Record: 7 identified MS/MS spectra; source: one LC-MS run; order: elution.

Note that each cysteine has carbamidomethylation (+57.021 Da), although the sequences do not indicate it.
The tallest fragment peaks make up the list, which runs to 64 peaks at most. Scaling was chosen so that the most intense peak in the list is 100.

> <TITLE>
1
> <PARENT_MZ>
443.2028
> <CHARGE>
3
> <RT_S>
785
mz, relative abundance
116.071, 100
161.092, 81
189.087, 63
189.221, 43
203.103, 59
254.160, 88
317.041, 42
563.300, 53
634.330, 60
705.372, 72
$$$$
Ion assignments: [(563.300, "y4"), (634.330, "y5 +A"), (705.372, "y6 +A"), (189.087, "b2 +ST"), (161.092, "a2")]
Best hit: STETGM(ox)AAEMRK 90%
Molecular formula: C51H90N16O21S2
Backbone bonds with an ion: 4 of 11

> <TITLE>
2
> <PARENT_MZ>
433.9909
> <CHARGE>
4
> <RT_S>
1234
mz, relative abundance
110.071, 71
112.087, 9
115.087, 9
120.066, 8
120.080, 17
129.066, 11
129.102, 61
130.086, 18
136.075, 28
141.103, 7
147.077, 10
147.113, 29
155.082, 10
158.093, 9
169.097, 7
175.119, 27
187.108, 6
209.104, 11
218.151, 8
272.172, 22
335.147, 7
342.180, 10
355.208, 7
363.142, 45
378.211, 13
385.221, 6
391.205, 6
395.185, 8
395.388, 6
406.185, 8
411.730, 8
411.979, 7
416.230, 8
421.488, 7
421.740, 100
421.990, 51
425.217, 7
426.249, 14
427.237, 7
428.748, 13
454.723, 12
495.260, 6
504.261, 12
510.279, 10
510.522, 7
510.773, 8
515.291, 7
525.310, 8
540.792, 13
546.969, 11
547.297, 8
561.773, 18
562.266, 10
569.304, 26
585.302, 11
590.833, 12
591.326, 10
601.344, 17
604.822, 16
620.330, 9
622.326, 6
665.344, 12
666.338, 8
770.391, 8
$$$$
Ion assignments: [(147.113, "y1 +K"), (218.151, "y2 +A"), (355.208, "y3 +H"), (426.249, "y4 +A"), (525.310, "y5 +V"), (540.792, "b9 2+"), (569.304, "b10 2+ +G"), (604.822, "b11 2+ +A"), (129.102, "y1-H2O"), (130.086, "y1-NH3"), (110.071, "Imm-H"), (112.087, "Imm-R-NH3")]
Best hit: RILVDRDPDGAVAHAK 90%
Molecular formula: C74H125N25O23
Backbone bonds with an ion: 7 of 15

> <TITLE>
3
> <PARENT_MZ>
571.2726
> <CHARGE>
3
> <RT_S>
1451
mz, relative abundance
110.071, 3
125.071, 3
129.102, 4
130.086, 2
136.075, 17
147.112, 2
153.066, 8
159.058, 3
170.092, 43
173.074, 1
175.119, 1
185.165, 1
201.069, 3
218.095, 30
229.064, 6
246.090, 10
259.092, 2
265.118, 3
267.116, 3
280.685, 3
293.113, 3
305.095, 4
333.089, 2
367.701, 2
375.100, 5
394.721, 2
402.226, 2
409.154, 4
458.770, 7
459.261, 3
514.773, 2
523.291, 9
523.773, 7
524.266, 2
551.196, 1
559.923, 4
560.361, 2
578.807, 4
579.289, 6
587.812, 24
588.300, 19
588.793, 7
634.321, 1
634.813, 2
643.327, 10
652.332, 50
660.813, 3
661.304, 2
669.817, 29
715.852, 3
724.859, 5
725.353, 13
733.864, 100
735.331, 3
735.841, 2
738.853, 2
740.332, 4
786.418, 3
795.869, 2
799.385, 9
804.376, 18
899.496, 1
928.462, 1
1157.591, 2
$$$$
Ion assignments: [(147.112, "y1 +K"), (560.361, "y4 +TRR"), (280.685, "y4 2+"), (402.226, "y6 2+ +NE"), (458.770, "y7 2+ +I"), (523.291, "y8 2+ +E"), (587.812, "y9 2+ +E"), (652.332, "y10 2+ +E"), (733.864, "y11 2+ +Y"), (799.385, "y12 2+ +M"), (246.090, "b2 +NM"), (409.154, "b3 +Y"), (129.102, "y1-H2O"), (130.086, "y1-NH3"), (786.418, "y6-NH3"), (899.496, "y7-NH3"), (514.773, "y8-NH3 2+"), (1157.591, "y9-NH3"), (578.807, "y9-H2O 2+"), (643.327, "y10-H2O 2+"), (724.859, "y11-H2O 2+"), (725.353, "y11-NH3 2+"), (229.064, "b2-NH3"), (218.095, "a2"), (259.092, "internal EE"), (265.118, "internal YE-CO"), (293.113, "internal YE"), (551.196, "internal YEEE"), (136.075, "Imm-Y")]
Best hit: NMYEEEINETRRK 99%
Molecular formula: C70H114N22O26S
Backbone bonds with an ion: 9 of 12

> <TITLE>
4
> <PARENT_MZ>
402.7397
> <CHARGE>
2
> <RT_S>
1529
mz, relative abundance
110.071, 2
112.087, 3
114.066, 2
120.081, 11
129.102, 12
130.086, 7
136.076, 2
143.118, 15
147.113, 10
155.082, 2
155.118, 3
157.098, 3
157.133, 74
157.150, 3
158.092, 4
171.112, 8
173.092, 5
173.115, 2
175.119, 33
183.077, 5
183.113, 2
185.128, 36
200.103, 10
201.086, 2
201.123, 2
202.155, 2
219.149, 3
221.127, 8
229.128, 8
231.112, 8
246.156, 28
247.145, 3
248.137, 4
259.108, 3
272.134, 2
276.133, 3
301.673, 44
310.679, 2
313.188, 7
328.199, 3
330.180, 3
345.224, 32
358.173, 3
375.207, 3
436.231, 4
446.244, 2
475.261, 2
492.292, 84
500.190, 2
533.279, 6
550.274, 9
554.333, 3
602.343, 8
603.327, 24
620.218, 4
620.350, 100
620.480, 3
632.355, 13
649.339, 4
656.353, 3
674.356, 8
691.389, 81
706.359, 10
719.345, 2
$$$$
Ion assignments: [(175.119, "y1 +R"), (246.156, "y2 +A"), (345.224, "y3 +V"), (492.292, "y4 +F"), (620.350, "y5 +Q"), (310.679, "y5 2+"), (691.389, "y6 +A"), (185.128, "b2 +LA"), (313.188, "b3 +Q"), (158.092, "y1-NH3"), (229.128, "y2-NH3"), (328.199, "y3-NH3"), (475.261, "y4-NH3"), (603.327, "y5-NH3"), (674.356, "y6-NH3"), (157.133, "a2"), (143.118, "internal VA-CO"), (171.112, "internal VA"), (200.103, "internal AQ"), (219.149, "internal FV-CO"), (247.145, "internal FV"), (248.137, "internal QF-CO"), (276.133, "internal QF"), (112.087, "Imm-R-NH3"), (120.081, "Imm-F")]
Best hit: LAQFVAR 99%
Molecular formula: C37H61N11O9
Backbone bonds with an ion: 6 of 6
Probable second peptide in the scan: VGVNGFGR, charge 2, m/z 403.22; its peaks: b2 157.098, y4 436.231, y5 550.274, y6 649.339, y7 706.359

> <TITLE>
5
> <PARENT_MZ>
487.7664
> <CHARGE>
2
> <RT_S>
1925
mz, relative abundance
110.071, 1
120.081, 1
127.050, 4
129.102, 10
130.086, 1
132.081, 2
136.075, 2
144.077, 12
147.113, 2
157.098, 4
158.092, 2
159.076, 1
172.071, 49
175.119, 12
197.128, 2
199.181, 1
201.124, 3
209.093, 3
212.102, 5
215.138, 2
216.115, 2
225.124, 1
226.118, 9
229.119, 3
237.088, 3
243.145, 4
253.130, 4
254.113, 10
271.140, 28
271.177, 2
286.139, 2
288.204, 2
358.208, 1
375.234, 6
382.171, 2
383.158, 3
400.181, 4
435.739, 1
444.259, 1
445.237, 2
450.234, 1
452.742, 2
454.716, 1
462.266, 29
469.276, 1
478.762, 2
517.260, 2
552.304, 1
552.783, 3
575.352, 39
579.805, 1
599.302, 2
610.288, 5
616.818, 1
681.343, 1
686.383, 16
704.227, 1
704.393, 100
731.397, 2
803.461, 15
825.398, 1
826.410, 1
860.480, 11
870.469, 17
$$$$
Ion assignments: [(175.119, "y1 +R"), (288.204, "y2 +L"), (375.234, "y3 +S"), (462.266, "y4 +S"), (575.352, "y5 +L"), (704.393, "y6 +E"), (803.461, "y7 +V"), (860.480, "y8 +G"), (172.071, "b2 +NG"), (271.140, "b3 +V"), (400.181, "b4 +E"), (158.092, "y1-NH3"), (271.177, "y2-NH3"), (358.208, "y3-NH3"), (444.259, "y4-H2O"), (445.237, "y4-NH3"), (686.383, "y6-H2O"), (253.130, "b3-H2O"), (254.113, "b3-NH3"), (382.171, "b4-H2O"), (383.158, "b4-NH3"), (144.077, "a2"), (243.145, "a3"), (478.762, "precursor-H2O 2+"), (129.102, "internal GV-CO"), (157.098, "internal GV"), (201.124, "internal LS"), (229.119, "internal VE"), (286.139, "internal GVE")]
Best hit: NGVELSSLR 99%
Molecular formula: C40H71N13O15
Backbone bonds with an ion: 8 of 8

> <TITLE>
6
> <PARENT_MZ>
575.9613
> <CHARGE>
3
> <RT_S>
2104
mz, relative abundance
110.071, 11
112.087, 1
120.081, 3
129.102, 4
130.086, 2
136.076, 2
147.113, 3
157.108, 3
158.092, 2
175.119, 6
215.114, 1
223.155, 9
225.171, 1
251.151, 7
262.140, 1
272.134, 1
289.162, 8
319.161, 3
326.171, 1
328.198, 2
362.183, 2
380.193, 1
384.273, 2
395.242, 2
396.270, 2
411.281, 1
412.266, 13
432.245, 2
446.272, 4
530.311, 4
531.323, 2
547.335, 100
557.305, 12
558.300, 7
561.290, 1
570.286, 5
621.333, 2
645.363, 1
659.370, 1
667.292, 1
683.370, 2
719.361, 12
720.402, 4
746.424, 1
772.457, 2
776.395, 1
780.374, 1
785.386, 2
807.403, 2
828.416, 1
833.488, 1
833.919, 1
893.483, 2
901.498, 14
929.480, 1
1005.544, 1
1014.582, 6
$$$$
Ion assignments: [(175.119, "y1 +R"), (289.162, "y2 +N"), (785.386, "y13 2+"), (667.292, "b5"), (780.374, "b6 +I"), (719.361, "b12 2+"), (157.108, "y1-H2O"), (158.092, "y1-NH3"), (272.134, "y2-NH3"), (929.480, "y8-NH3"), (570.286, "precursor-NH3 3+"), (112.087, "Imm-R-NH3"), (136.076, "Imm-Y")]
Best hit: RMSEYITTALRDNR 90%
Molecular formula: C71H120N24O24S
Backbone bonds with an ion: 5 of 13
Probable second peptide in the scan: HIEIQVLGDK, charge 2, m/z 576.32; its peaks: y1 147.113, b2 251.151, y2 262.140, y3 319.161, b3 380.193, y4 432.245, b5 621.333, y6 659.370, b6 720.402, y7 772.457, b7 833.488, y8 901.498, y9 1014.582

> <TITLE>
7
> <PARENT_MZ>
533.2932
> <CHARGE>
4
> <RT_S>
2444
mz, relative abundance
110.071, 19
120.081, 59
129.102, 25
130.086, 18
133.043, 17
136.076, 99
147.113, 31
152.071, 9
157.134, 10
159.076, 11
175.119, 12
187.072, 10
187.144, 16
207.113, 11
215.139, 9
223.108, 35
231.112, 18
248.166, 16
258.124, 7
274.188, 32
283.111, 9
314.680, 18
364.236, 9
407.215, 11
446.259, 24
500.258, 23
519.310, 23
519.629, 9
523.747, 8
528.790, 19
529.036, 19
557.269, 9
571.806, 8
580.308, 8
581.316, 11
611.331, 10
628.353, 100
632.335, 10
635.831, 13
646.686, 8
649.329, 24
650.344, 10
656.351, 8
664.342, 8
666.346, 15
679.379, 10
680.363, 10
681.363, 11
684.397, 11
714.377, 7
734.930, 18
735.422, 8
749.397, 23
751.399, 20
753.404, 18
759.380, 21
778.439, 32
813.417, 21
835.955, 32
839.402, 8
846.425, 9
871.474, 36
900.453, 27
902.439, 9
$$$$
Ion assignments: [(147.113, "y1 +K"), (628.353, "y5"), (314.680, "y5 2+"), (684.397, "y11 2+"), (734.930, "y12 2+ +T"), (778.439, "y13 2+ +S"), (835.955, "y14 2+ +D"), (871.474, "y15 2+ +A"), (581.316, "y15 3+"), (129.102, "y1-H2O"), (130.086, "y1-NH3"), (611.331, "y5-NH3"), (258.124, "b2-H2O"), (557.269, "b5-H2O"), (571.806, "b10-H2O 2+"), (635.831, "b11-H2O 2+"), (528.790, "precursor-H2O 4+"), (529.036, "precursor-NH3 4+"), (120.081, "Imm-F")]
Best hit: QFIADSTLRQQTLPRPMK 90%
Molecular formula: C93H156N28O27S
Backbone bonds with an ion: 7 of 17

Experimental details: The study's record names Homo sapiens and Mus musculus. Recorded for this sample: strain: C57BL/6; material: cerebellum; genotype: wild type; extract: whole tissue lysate (8 M urea); method: Orbitrap Exploris 480. Digest: trypsin. Dissociation method: HCD.